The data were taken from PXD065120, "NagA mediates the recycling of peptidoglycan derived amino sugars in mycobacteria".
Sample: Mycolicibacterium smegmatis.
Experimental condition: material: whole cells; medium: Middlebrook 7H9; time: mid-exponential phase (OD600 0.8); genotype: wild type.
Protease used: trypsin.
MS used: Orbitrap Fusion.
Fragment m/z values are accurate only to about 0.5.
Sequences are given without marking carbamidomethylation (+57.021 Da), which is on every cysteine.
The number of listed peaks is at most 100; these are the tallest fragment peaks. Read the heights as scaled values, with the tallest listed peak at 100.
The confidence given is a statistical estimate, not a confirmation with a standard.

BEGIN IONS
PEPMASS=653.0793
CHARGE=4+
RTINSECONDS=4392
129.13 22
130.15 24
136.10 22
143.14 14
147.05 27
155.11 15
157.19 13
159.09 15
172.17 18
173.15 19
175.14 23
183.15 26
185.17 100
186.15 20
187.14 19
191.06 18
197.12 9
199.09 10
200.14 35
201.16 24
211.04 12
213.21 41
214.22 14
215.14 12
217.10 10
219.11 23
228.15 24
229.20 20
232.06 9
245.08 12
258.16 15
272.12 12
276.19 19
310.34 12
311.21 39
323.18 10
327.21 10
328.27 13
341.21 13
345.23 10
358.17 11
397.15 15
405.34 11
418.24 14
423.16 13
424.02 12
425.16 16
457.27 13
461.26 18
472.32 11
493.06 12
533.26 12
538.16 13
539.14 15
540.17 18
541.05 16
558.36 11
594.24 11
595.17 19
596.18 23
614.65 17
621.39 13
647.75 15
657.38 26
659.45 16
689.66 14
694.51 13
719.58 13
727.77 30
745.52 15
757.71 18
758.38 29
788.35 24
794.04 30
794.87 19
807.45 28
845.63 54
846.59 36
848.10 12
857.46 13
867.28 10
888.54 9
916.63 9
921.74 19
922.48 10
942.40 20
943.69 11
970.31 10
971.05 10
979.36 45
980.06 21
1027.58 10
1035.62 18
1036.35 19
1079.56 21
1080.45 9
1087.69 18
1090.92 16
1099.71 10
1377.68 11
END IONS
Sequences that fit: {"IVQAQIDEVVHNAIHGLDHDEEK": "near certain, 99%"}
PTMs: none; Chemical formula: C112H177N33O39; Calculated mass: 2608.2881 Da; Precursor mass error: -0.0 ppm; Matched intensity: 26%; Bond coverage: 14 of 22; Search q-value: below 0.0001; Organism: Mycolicibacterium smegmatis; Observed mass: 2608.288 Da
Peak identities: 129.13 = y(1)-18 | 147.05 = y(1) | 185.17 = a(2) | 213.21 = b(2) | 258.16 = y(2)-18 | 276.19 = y(2) | 323.18 = b(3)-18 | 341.21 = b(3) | 405.34 = y(3) | 657.38 = y(5) | 689.66 = y(12)^2 | 807.45 = y(14)^2 | 921.74 = y(16)^2 | 942.40 = y(8) | 979.36 = y(17)^2 | 1035.62 = y(18)^2 | 1079.56 = y(9) | 1080.45 = y(9) isotope | 1099.71 = y(19)^2 | 1377.68 = y(12)